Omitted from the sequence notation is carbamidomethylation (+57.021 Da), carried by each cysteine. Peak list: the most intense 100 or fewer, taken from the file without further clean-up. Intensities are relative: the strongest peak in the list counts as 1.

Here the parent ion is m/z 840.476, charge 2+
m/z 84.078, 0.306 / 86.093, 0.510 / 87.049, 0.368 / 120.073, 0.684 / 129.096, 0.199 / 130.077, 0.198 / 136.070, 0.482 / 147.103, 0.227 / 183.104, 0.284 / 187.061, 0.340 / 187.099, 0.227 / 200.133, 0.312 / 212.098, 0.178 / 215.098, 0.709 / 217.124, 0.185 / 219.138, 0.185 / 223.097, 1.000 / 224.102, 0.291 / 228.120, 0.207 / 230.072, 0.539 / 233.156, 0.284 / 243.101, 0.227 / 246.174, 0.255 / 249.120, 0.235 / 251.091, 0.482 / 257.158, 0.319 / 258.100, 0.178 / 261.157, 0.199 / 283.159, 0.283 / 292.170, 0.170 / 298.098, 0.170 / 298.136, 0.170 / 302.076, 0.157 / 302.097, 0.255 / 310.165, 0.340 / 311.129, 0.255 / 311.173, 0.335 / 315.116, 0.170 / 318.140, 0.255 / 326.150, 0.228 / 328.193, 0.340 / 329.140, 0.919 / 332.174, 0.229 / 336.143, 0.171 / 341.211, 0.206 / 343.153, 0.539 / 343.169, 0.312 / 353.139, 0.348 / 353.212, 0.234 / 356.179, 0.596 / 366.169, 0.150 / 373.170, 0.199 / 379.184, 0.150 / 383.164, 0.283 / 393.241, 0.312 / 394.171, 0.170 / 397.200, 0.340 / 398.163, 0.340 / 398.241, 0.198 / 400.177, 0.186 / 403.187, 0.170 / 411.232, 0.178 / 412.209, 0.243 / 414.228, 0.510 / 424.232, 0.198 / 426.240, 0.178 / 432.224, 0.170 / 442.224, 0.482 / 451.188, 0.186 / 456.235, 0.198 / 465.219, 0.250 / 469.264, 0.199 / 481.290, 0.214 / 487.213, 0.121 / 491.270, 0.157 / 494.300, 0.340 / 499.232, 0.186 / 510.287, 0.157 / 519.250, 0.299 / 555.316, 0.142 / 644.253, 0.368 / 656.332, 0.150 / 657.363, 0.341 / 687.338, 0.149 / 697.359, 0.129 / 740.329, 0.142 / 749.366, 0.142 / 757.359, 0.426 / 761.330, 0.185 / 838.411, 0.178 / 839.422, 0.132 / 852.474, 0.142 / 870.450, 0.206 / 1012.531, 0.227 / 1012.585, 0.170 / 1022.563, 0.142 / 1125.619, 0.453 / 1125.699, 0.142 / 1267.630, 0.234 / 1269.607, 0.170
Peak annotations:
m/z 329.140: b3
m/z 215.098: b2
m/z 86.093: imm. L/I
m/z 414.228: a4
m/z 442.224: b4
m/z 1125.619: y11
m/z 657.363: y5
m/z 494.300: y4
m/z 393.241: y3
m/z 246.174: y2
m/z 311.129: b3-H2O
m/z 1012.531: y10
m/z 469.264: y9-H2O++
m/z 555.316: b5
Peptide: VDNLIIGGGLAYTFVK (prob. 0.90)
Modified residues: none
Molecular formula: C79H126N18O22
Theoretical neutral mass: 1678.9294 Da
Explained intensity: 21%
Bonds covered: 9 of 15
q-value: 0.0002
Protein's organism: Bacillus subtilis
Measured neutral mass: 1678.937 Da
Residues whose order the peaks leave open: V1-D2, G7-A11, V15-K16

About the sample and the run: The sample was obtained from Bacillus subtilis. Conditions of this sample: extract: phosphopeptide enrichment. The proteins were cleaved with trypsin. The instrument used was TripleTOF 5600.